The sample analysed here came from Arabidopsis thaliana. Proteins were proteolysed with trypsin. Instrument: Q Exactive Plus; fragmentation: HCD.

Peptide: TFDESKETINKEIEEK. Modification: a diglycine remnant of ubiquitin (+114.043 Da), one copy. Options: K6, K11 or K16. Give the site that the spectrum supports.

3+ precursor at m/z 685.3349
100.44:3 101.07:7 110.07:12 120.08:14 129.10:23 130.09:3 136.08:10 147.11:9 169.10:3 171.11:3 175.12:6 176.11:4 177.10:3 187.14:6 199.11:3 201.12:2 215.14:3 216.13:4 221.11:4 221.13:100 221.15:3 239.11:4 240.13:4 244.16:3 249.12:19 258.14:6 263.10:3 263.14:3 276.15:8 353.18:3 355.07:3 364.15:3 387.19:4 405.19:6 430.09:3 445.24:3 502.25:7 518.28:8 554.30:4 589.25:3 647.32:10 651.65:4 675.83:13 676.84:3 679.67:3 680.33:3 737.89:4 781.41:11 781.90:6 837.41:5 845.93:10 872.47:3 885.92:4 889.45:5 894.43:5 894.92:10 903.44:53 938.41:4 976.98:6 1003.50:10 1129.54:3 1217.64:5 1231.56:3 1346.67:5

Site: K11. Peptide: TFDESKETINK(+114.04)EIEEK. For y7(2+) at 502.25, y7 at 1003.50 and y10 at 1346.67, K11 gives a match and placement on K6 gives none. The ion evidence from y1 at 147.11, y2 at 276.15 and y4 at 518.28 matches a modified K11 and not a modification on K16.

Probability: 99%
Peak assignments: 221.13 is a2 | 903.44 is y14(2+) | 129.10 is y1-18 | 249.12 is b2 | 120.08 is imm F | 781.41 is y12(2+) | 894.92 is y14-17(2+) | 1003.50 is y7 | 845.93 is y13(2+) | 647.32 is y5 | 147.11 is y1 | 276.15 is y2 | 518.28 is y4 | 502.25 is y7(2+) | 258.14 is y2-18 | 187.14 is internal TI-28 | 405.19 is y3 | 976.98 is y15(2+) | 889.45 is y6 | 894.43 is y14-18(2+) | 837.41 is y13-17(2+) | 1346.67 is y10 | 1217.64 is y9 | 387.19 is y3-18 | 216.13 is internal SK | 651.65 is y15(3+) | 938.41 is b8 | 737.89 is y11(2+) | 263.10 is internal FD | 445.24 is y6(2+) | 130.09 is y1-17 | 215.14 is internal TI | 364.15 is b3 | 679.67 is precursor-17(3+)